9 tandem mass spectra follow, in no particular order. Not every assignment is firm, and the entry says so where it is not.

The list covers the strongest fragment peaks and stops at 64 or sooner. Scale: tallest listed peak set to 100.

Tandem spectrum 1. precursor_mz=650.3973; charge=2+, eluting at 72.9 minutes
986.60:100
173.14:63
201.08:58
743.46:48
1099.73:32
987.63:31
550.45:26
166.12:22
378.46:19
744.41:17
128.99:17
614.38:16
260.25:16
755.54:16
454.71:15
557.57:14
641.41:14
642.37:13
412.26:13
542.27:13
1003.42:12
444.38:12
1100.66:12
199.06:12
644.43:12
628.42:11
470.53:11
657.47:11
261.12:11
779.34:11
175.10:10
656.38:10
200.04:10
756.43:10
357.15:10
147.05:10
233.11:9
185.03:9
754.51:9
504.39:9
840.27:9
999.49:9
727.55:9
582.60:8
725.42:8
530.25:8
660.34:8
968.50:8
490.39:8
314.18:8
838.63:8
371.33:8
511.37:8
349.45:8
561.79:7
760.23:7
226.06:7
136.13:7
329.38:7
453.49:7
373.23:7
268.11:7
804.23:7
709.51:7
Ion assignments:
ion	m/z
y1	147.05
a2	173.14
b2	201.08
y2	260.25
b3	314.18
y3	373.23
b4-NH3	412.26
y4	444.38
y10^2	550.45
y5	557.57
precursor-H2O^2	641.41
b6	644.43
y6	656.38
b7-H2O	725.42
y7 or b7	743.46
b8-H2O	838.63
y9	986.60
y9 13C	987.63
y10	1099.73
y10 13C	1100.66
Top hit: SLIN(deam)QSVIAILK, 0.90; SLINQ(deam)SVIAILK, 0.05
The fragments leave the site open.
Mods: deamidation on N4
Calculated mass: 1298.7810 Da
Backbone bonds with an ion: 8 of 11
Residues whose order the peaks leave open: S1-L2, N4-S6

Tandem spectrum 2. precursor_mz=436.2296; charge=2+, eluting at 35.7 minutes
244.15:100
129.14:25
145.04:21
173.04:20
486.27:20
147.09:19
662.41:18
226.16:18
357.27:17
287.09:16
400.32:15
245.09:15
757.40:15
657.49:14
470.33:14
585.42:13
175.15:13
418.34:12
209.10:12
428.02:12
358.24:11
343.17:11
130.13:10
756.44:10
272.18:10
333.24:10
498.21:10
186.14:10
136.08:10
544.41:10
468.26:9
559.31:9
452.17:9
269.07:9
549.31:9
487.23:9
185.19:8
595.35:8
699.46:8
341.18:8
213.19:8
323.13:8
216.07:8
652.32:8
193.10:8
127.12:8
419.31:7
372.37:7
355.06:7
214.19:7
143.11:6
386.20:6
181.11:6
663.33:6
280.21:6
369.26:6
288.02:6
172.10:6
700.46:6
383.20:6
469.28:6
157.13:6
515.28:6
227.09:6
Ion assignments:
ion	m/z
a2	145.04
y1	147.09
b2	173.04
y2-H2O	226.16
y2	244.15
b3-H2O	269.07
b3	287.09
y3	357.27
b4-NH3	369.26
b4	386.20
y4-H2O	468.26
y4	486.27
y4 13C	487.23
b5-NH3	498.21
b5	515.28
y5	585.42
y6	699.46
y7	756.44
Top hit: N(deam)GNVEIPK, 0.75; NGN(deam)VEIPK, 0.20
The fragments leave the site open.

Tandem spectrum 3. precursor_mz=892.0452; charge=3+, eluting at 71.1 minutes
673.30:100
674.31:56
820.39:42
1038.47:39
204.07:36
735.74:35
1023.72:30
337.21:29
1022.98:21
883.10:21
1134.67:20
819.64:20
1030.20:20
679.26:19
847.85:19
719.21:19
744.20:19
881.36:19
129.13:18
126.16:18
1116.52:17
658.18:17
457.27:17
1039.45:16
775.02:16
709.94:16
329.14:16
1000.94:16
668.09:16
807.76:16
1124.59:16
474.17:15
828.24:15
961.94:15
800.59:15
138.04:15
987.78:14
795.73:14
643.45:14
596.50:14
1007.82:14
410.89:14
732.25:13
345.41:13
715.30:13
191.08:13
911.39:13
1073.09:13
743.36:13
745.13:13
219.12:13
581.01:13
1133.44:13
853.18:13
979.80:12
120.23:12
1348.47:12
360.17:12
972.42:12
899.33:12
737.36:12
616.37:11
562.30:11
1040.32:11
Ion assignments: none
Top hit: no reliable match

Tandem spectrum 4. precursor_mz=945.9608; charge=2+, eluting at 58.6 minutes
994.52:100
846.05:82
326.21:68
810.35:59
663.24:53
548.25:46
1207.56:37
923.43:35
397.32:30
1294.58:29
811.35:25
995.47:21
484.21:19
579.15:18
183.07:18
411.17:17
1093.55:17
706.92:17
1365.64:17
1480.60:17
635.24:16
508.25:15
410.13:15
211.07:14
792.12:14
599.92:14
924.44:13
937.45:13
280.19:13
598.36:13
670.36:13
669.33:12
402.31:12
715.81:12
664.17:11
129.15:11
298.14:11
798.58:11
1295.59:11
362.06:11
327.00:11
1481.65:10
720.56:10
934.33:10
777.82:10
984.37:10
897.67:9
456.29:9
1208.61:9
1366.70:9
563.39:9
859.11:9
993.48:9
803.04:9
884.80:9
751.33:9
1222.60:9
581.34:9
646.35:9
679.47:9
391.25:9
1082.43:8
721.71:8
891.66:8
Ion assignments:
ion	m/z
y1-H2O	129.15
b2-H2O	183.07
b3-H2O	280.19
b3	298.14
y3	362.06
b4	411.17
b5-H2O	508.25
y5	548.25
y6-NH3	646.35
y6	663.24
y6 13C	664.17
y7	810.35
y7 13C	811.35
y16^2	846.05
y8	923.43
y8 13C	924.44
y9	994.52
y9 13C	995.47
y10	1093.55
y11	1207.56
y11 13C	1208.61
y12	1294.58
y12 13C	1295.59
y13	1365.64
y13 13C	1366.70
y14	1480.60
y14 13C	1481.65
Top hit: EAPLDASNVAIFN(deam)GETNK, 0.99
Mods: deamidation on N13
Calculated mass: 1889.9007 Da
Backbone bonds with an ion: 13 of 17
Residues whose order the peaks leave open: E1-A2, G14-E15, T16-K18

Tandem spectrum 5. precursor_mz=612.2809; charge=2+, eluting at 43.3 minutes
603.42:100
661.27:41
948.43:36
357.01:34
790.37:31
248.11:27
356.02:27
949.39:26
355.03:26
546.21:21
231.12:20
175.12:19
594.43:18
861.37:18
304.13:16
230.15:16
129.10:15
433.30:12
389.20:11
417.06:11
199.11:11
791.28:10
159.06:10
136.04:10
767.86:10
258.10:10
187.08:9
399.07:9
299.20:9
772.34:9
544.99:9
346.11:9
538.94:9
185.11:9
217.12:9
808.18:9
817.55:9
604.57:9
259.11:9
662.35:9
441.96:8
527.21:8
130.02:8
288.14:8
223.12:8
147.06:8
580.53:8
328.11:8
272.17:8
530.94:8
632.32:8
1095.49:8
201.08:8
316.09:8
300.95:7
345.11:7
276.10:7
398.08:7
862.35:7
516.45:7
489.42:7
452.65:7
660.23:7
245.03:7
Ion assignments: none
Top hit: unidentified

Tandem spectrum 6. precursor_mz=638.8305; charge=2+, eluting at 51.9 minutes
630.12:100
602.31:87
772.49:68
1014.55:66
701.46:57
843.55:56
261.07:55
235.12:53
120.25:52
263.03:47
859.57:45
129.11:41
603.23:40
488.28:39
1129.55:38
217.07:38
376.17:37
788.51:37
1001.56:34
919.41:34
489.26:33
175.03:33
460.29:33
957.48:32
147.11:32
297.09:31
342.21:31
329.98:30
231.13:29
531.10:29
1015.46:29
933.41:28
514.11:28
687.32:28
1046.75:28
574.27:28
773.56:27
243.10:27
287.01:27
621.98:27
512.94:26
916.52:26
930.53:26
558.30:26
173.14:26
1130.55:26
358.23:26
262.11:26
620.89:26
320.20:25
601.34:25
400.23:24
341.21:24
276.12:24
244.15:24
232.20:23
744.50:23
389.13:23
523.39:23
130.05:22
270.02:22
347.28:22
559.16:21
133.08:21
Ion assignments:
ion	m/z
y1-H2O	129.11
y1	147.11
a2	235.12
y2-H2O	243.10
y2	261.07
b2	263.03
b3	320.20
y3-H2O	358.23
y3	376.17
y4	489.26
b6-H2O	558.30
y5	602.31
y5 13C	603.23
precursor-H2O^2	630.12
y6	701.46
y7	772.49
y7 13C	773.56
b8	788.51
y8	843.55
y9	957.48
y10	1014.55
y10 13C	1015.46
y11	1129.55
b11	1130.55
Top hit: FDGNAAVLLN(deam)NK, 0.90; FDGNAAVLLNN(deam)K, 0.10
The fragments leave the site open.
Mods: deamidation on N10
Calculated mass: 1275.6459 Da
Backbone bonds with an ion: 11 of 11
Residues whose order the peaks leave open: none

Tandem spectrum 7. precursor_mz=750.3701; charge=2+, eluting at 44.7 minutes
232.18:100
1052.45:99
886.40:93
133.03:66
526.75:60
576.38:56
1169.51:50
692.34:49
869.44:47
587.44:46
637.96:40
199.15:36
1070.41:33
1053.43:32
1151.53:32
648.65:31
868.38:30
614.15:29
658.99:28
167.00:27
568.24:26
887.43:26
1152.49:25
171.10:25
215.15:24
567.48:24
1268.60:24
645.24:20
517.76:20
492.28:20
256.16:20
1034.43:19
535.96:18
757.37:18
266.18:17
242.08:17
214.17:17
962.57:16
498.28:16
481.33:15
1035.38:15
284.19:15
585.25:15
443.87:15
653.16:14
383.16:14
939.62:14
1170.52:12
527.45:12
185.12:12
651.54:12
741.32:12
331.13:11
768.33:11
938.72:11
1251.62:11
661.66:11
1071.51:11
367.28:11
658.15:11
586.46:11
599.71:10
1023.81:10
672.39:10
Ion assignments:
ion	m/z
y1	133.03
a2	214.17
y2-NH3	215.15
y2	232.18
b2	242.08
y3	331.13
b5	498.28
b6-NH3	568.24
b6	585.25
precursor-H2O^2	741.32
b8	757.37
b9-H2O	868.38
b9	886.40
b9 13C	887.43
b11-H2O	1052.45
b11-H2O 13C	1053.43
b11	1070.41
b11 13C	1071.51
b12-H2O	1151.53
b12	1169.51
b13-NH3	1251.62
b13	1268.60
Top hit: QIAANSGDEPSVVVN, 0.99
Mods: none
Calculated mass: 1498.7264 Da
Backbone bonds with an ion: 9 of 14
Residues whose order the peaks leave open: Q1-I2, A3-N5, G7-D8, P10-S11

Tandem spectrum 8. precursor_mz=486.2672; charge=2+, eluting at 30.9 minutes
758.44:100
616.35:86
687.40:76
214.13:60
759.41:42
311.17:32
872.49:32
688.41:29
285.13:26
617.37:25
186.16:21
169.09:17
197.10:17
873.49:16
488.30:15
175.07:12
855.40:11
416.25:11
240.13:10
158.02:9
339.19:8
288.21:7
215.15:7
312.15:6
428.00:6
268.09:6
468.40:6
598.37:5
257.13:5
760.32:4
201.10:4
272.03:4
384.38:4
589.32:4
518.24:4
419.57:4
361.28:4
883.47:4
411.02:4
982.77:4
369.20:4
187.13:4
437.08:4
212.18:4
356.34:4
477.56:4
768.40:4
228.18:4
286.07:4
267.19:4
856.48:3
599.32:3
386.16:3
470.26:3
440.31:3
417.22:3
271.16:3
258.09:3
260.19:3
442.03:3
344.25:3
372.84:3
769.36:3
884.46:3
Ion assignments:
ion	m/z
y1-NH3	158.02
y1	175.07
a2	186.16
b2-NH3	197.10
b2	214.13
a3	257.13
b3-H2O	267.19
b3-NH3	268.09
y2-NH3	271.16
b3	285.13
y2	288.21
b4-NH3	339.19
y6^2	344.25
b4	356.34
y3	417.22
y4-H2O	470.26
y4	488.30
y5-H2O	598.37
y5	616.35
y5 13C	617.37
y6	687.40
y6 13C	688.41
y7	758.44
y7 13C	759.41
y8-NH3	855.40
y8-NH3 13C	856.48
y8	872.49
y8 13C	873.49
Top hit: VNAAQAQ(deam)LR, 0.90; VNAAQ(deam)AQLR, 0.05
The fragments leave the site open.
Mods: deamidation on Q7
Calculated mass: 970.5196 Da
Backbone bonds with an ion: 8 of 8
Residues whose order the peaks leave open: none

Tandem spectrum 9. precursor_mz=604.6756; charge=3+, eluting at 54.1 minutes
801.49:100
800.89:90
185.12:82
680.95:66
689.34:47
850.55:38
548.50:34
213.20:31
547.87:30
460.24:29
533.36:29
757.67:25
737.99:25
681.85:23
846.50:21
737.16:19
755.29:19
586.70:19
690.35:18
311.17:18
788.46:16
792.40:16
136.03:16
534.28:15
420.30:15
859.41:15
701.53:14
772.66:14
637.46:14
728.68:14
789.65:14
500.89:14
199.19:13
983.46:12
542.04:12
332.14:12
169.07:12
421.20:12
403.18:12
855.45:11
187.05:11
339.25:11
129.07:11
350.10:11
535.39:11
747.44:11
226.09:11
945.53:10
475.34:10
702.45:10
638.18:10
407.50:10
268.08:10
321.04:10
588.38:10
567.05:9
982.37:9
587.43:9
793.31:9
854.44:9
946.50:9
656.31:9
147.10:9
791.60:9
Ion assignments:
ion	m/z
y1-H2O	129.07
y1	147.10
b3	268.08
b4	339.25
y4	460.24
y9^2	500.89
y11^2	586.70
y5	588.38
y12^2	637.46
y13^2	680.95
y6	701.53
Top hit: LGPALSTGN(deam)SVILKPSEK, 0.95
Mods: deamidation on N9
Calculated mass: 1811.0040 Da
Backbone bonds with an ion: 10 of 17
Residues whose order the peaks leave open: L1-P3, G8-N9, S10-I12, P15-E17

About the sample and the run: Digestion was done with trypsin. Note that the data were acquired on Orbitrap Fusion with HCD fragmentation. Expect fragment mass errors of up to 0.5 m/z.